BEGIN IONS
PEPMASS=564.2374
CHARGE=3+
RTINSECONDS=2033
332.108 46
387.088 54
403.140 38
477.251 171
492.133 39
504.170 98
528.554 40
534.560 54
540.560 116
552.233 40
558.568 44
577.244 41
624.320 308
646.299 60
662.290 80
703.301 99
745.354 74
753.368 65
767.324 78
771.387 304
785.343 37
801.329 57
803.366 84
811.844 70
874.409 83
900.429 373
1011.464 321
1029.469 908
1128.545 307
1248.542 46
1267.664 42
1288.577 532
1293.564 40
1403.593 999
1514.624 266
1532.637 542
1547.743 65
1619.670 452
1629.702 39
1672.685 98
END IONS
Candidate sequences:
  ASEDC(+57.02)VEEFFHLAH - 99%
PTMs: carbamidomethylation on C5 | Mass error: -11.2 ppm | Intensity explained: 82% | Bonds covered: 10 of 13 | Protein's organism: Periconia digitata | Stretches of unproven order: H11-H14
Fragment annotation: 477.251 y4 | 624.320 y5 | 771.387 y6 | 900.429 y7 | 1029.469 y8 | 1128.545 y9 | 1288.577 y10 | 1403.593 y11 | 1532.637 y12 | 1619.670 y13 | 540.560 y13^3 | 403.140 b4 | 1011.464 y8-H2O | 1514.624 y12-H2O | 801.329 y13-H2O^2 | 558.568 prec-NH3^3 | 332.108 int SED | 492.133 int SEDC(+57.02) | 504.170 int EDC(+57.02)V

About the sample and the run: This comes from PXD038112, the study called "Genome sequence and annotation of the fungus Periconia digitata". organism=Periconia digitata. Experimental condition: strain: Y3 (CNCM I-4278); material: mycelium. The proteins were cleaved with trypsin. Acquisition was done on timsTOF Pro.